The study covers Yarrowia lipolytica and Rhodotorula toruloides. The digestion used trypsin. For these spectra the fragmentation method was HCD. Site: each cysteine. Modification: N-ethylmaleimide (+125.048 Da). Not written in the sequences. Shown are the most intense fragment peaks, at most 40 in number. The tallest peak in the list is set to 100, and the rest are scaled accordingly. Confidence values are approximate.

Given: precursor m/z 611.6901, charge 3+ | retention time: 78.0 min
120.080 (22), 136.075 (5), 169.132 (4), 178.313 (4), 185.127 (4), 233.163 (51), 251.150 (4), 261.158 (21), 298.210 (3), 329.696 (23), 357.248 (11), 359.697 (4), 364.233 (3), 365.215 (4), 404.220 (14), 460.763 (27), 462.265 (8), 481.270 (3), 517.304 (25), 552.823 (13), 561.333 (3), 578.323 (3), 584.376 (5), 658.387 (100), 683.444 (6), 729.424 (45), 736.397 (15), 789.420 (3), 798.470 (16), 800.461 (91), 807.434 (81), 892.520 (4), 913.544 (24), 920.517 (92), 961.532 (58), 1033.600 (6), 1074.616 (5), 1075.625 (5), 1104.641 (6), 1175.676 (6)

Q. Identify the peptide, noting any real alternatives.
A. HLIVDTGALIAAPVSSLR
Probability correct: 99%

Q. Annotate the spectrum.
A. 185.127 is internal AL, 251.150 is b2+, 298.210 is internal ALI, 329.696 is y6++, 359.697 is b7-H2O++, 364.233 is b3+, 365.215 is y7++, 404.220 is b8++, 460.763 is b9++, 462.265 is y4+, 517.304 is b10++, 552.823 is b11++, 561.333 is y5+, 578.323 is b5+, 658.387 is y6+, 729.424 is y7+, 736.397 is b7+, 789.420 is b8-H2O+, 800.461 is y8+, 807.434 is b8+, 892.520 is a9+, 913.544 is y9+, 920.517 is b9+, 1033.600 is b10+, 1104.641 is b11+, 1175.676 is b12+
Probable co-eluting peptide: FLYDVNLPIK (2+, m/z 611.35): 261.158 is b2+, 357.248 is y3+, 584.376 is y5+, 683.444 is y6+, 798.470 is y7+, 961.532 is y8+, 1074.616 is y9+